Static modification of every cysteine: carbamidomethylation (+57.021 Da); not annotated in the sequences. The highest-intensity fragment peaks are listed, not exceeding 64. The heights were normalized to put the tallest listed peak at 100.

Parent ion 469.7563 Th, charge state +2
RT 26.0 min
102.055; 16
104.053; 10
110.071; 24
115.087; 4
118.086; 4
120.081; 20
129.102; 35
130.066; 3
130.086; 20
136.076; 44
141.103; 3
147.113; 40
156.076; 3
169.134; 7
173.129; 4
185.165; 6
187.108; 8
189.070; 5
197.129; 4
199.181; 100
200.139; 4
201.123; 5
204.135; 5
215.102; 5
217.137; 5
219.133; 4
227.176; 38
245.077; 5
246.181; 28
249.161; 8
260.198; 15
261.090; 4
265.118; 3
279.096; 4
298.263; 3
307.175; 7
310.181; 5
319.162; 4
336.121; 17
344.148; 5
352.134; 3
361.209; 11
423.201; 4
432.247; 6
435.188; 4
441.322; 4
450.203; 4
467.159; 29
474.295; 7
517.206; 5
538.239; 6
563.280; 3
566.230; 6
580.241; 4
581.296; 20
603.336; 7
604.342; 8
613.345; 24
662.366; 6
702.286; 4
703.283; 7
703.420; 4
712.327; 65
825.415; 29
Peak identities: imm M = 104.053, y1-H2O = 129.102, y1-NH3 = 130.086, imm Y = 136.076, y1 = 147.113, int(DV-CO) = 187.108, int(MG) = 189.070, a2 = 199.181, int(DV) = 215.102, b2 = 227.176, y2 = 246.181, int(YD) = 279.096, int(GYD) = 336.121, int(MGY) = 352.134, y3 = 361.209, int(GYDV) = 435.188, int(MGYD) = 467.159, y5-H2O = 563.280, y5 = 581.296, y6 = 712.327, y7 = 825.415
Candidate sequences:
- ILMGYDVK, 0.99
Calculated monoisotopic mass: 937.4943 Da
Mass error: +4.0 ppm
Intensity explained: 64%
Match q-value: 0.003
Measured neutral mass: 937.498 Da
Order taken from the database: G4-Y5

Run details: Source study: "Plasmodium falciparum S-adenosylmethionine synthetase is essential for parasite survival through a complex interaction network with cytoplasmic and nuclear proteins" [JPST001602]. The sample: organism: Plasmodium falciparum; strain: NF54; extract: streptavidin pull-down of biotinylated proteins; method: nanoLC-MS/MS Orbitrap Exploris 480 DDA positive mode. Digest: trypsin. The technique used to fragment the peptides was HCD.